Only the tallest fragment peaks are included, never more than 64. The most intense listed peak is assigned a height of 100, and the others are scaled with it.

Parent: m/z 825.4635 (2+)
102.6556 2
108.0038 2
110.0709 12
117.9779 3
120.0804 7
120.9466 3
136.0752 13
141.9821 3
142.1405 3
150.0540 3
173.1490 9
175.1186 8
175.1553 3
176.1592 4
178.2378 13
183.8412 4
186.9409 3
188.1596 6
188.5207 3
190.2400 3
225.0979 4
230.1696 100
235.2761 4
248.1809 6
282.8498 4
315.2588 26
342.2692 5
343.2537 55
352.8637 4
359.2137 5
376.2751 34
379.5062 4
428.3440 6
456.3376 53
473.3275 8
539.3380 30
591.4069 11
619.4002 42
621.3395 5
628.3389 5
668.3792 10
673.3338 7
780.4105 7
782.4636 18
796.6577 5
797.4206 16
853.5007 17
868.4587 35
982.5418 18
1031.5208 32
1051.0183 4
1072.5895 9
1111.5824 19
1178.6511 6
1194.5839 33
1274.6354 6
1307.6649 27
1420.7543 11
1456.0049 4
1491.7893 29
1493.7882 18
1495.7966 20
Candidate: (tmt)-LLYYAEEYK(tmt)
Probability correct: 0.99
PTMs: a TMT 6/10/11-plex tag on the N-terminus and a TMT 6/10/11-plex tag on K9; Mass error: +0.4 ppm; Matched intensity: 69%; Bond coverage: 8 of 8; Protein: Albumin (ALB, P49064); Observed mass: 1648.912 Da; Residues the ladder does not order: none
Assigned peaks:
102.6556 2 unknown
108.0038 2 unknown
110.0709 12 unknown
117.9779 3 unknown
120.0804 7 unknown
120.9466 3 unknown
136.0752 13 imm(Y)
141.9821 3 unknown
142.1405 3 unknown
150.0540 3 unknown
173.1490 9 unknown
175.1186 8 unknown
175.1553 3 unknown
176.1592 4 unknown
178.2378 13 unknown
183.8412 4 unknown
186.9409 3 unknown
188.1596 6 unknown
188.5207 3 unknown
190.2400 3 unknown
225.0979 4 unknown
230.1696 100 intact tag
235.2761 4 unknown
248.1809 6 unknown
282.8498 4 unknown
315.2588 26 a1
342.2692 5 unknown
343.2537 55 b1
352.8637 4 unknown
359.2137 5 unknown
376.2751 34 y1
379.5062 4 unknown
428.3440 6 a2
456.3376 53 b2
473.3275 8 unknown
539.3380 30 y2
591.4069 11 a3
619.4002 42 b3
621.3395 5 unknown
628.3389 5 unknown
668.3792 10 y3
673.3338 7 unknown
780.4105 7 unknown
782.4636 18 b4
796.6577 5 unknown
797.4206 16 y4
853.5007 17 b5
868.4587 35 y5
982.5418 18 b6
1031.5208 32 y6
1051.0183 4 unknown
1072.5895 9 unknown
1111.5824 19 b7
1178.6511 6 unknown
1194.5839 33 y7
1274.6354 6 b8
1307.6649 27 y8
1420.7543 11 unknown
1456.0049 4 unknown
1491.7893 29 unknown
1493.7882 18 unknown
1495.7966 20 unknown

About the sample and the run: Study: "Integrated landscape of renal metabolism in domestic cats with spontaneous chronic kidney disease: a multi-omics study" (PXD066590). The analysed material came from Felis catus. Sample conditions: material: kidney medulla. enzyme=trypsin. Instrument | Orbitrap Fusion Lumos.